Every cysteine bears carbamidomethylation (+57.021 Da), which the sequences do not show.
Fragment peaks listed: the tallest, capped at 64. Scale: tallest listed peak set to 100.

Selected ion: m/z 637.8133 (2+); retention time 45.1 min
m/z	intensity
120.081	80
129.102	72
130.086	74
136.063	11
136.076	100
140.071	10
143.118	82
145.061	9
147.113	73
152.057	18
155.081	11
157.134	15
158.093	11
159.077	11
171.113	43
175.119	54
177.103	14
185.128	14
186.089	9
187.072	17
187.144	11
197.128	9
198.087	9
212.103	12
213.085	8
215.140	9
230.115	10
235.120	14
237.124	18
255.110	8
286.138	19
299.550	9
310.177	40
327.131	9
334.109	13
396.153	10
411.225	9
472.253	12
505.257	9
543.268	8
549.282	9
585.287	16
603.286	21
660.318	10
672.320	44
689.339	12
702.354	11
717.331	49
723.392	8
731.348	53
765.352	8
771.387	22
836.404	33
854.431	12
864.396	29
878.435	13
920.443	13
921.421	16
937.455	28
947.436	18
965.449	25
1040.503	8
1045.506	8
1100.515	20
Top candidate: RDTVMGGFTYK
Reliability: confident, 99%
Modified residues: none; Molecular formula: C56H87N15O17S; Error: -0.4 ppm; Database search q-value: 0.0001; Order taken from the database: R1-V4
Explained peaks:
ion	m/z
imm. F	120.081
y1-H2O	129.102
y1-NH3	130.086
imm. Y	136.076
y1	147.113
b2-NH3	255.110
y2	310.177
y3	411.225
b4	472.253
b5-H2O	585.287
b5	603.286
b6	660.318
a7	689.339
b7	717.331
a8	836.404
b8	864.396
a9	937.455
b9-H2O	947.436
b9	965.449
y10-H2O	1100.515

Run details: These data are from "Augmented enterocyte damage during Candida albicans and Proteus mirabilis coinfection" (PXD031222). The study's record names Candida albicans and Proteus mirabilis HI4320. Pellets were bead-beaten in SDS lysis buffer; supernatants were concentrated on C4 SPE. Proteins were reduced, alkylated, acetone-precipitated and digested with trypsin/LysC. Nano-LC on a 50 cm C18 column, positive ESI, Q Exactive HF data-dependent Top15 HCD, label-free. Enzyme used for proteolysis: trypsin. Acquired on Q Exactive HF.